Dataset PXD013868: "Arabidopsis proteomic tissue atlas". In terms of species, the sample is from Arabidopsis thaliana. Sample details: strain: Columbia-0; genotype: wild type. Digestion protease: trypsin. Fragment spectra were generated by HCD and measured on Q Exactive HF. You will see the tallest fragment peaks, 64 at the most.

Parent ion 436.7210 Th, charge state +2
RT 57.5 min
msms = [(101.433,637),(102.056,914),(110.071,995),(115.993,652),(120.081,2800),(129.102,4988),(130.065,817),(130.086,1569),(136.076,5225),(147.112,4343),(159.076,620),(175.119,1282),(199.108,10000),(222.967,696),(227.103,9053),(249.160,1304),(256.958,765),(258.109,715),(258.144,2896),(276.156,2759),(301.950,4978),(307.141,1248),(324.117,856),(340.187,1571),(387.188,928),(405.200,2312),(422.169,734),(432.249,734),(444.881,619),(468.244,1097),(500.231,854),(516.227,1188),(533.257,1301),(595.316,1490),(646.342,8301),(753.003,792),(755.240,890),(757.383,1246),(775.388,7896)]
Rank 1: PEIQEEK
ID confidence: 99%
Theoretical neutral mass: 871.4287 Da
Explained intensity: 67%
Neutral mass: 871.427 Da
Residues the ladder does not order: none
Fragment assignments: 199.108 is a(2), 227.103 is b(2), 646.342 is y(5), 775.388 is y(6), 129.102 is y(1)-H2O, 147.112 is y(1), 258.144 is y(2)-H2O, 276.156 is y(2), 405.200 is y(3), 340.187 is b(3), 130.086 is y(1)-NH3, 533.257 is y(4), 516.227 is y(4)-NH3, 468.244 is b(4), 387.188 is y(3)-H2O, 102.056 is imm(E), 258.109 is int(QE)